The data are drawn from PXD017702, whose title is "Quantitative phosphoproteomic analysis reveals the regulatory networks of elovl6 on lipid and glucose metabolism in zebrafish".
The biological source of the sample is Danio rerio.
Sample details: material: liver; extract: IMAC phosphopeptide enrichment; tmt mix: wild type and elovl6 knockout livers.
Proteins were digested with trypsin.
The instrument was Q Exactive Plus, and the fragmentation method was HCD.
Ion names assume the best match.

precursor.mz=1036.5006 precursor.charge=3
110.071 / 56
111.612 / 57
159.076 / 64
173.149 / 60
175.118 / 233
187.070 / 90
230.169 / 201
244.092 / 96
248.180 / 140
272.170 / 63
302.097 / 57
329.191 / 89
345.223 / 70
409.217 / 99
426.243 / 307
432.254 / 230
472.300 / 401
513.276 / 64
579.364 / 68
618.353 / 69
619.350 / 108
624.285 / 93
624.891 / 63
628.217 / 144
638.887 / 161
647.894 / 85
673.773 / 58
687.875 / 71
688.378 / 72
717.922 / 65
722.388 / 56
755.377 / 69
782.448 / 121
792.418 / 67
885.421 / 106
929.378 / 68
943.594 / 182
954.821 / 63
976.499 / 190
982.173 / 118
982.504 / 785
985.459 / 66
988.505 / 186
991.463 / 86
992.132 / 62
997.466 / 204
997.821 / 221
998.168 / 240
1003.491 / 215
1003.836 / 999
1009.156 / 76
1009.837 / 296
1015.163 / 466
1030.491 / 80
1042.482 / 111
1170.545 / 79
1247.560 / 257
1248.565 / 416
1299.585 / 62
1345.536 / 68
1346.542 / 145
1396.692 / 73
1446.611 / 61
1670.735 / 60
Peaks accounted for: {"y1 +R": 175.118, "y3 +PG": 329.191, "y4 +P": 426.243, "y5 +S": 513.276, "y7 +QN": 755.377, "y9 +TE": 985.459, "y10 +G": 1042.482, "y11 +Q": 1170.545, "y12 +E": 1299.585, "y13 +M(ox)": 1446.611, "b7(2+)": 619.350, "b8(2+) +H": 687.875, "y4-NH3": 409.217, "b5-H3PO4": 943.594, "b5-H3PO4(2+)": 472.300, "b8-H3PO4(2+)": 638.887, "b9-H2O(2+)": 722.388, "b10-H3PO4(2+)": 717.922, "b11-H3PO4(2+)": 782.448, "precursor-H3PO4(3+)": 1003.836, "precursor-CH4SO(3+)": 1015.163, "precursor-H2O(3+)": 1030.491, "immonium H": 110.071, "intact tag": 230.169, "b8(2+) isotope": 688.378}
Top hit: (tmt)-SLSK(tmt)S(ph)PVHSAEM(ox)EQGTEQNSPPGR 85% or (tmt)-S(ph)LSK(tmt)SPVHSAEM(ox)EQGTEQNSPPGR 10%
PTMs: a TMT 6/10/11-plex tag on the N-terminus, a TMT 6/10/11-plex tag on K4, phosphorylation on S5 and oxidation on M12
Formula: C120[13C]8H210N35[15N]2O48PS
Matched intensity: 44%
Bonds covered: 12 of 23
Source protein: Msx2-interacting protein (si:ch1073-335m2.2, F1Q618)
Location: 1750-1773
Taxon: Danio rerio